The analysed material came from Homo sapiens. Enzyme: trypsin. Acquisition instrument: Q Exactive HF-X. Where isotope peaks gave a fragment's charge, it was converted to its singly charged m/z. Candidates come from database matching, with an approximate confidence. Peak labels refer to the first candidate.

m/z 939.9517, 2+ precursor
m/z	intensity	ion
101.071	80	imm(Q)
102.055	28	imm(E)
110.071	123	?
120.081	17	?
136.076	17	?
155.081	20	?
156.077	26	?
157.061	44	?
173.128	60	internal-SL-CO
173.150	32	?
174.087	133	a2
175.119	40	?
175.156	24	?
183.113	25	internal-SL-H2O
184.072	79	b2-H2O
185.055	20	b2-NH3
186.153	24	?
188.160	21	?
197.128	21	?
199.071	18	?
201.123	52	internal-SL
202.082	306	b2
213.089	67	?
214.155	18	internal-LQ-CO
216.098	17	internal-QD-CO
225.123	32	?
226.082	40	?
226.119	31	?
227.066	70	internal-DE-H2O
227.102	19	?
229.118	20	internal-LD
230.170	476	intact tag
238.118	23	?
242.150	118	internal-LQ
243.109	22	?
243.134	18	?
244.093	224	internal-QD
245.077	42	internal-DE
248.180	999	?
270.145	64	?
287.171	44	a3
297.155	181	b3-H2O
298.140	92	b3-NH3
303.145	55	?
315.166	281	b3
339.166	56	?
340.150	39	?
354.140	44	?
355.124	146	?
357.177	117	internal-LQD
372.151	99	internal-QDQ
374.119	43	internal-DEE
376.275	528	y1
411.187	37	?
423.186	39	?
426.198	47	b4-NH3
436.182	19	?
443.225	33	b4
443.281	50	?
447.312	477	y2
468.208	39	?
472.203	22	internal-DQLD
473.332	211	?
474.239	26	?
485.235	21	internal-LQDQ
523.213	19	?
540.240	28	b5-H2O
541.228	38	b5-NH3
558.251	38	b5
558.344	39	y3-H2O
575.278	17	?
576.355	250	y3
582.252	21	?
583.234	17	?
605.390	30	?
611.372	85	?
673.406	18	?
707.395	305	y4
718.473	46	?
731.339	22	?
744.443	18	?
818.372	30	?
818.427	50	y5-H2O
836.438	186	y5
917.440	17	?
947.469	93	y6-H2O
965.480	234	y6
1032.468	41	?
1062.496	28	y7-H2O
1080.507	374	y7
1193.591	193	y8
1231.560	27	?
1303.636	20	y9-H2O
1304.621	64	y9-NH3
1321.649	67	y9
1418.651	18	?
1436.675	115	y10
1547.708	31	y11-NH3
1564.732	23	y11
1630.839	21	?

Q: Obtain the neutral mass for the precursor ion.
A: A neutral mass of 1877.889 Da follows from (m/z − 1.00728) × 2.

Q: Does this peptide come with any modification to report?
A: Yes, namely a TMT 6/10/11-plex tag on K14.

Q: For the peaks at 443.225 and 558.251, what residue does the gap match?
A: Here the gap is 115.026, a match for aspartate (D) with its residue mass of 115.027.

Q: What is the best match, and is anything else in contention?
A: NSLQDQLDEEMEAK(+229.16)
Probability correct: 99%

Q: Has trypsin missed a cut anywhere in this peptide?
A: None present.

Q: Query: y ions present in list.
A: y1, y2, y3, y4, y5, y6, y7, y8, y9, y10 and y11.

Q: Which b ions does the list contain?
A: b2, b3, b4 and b5.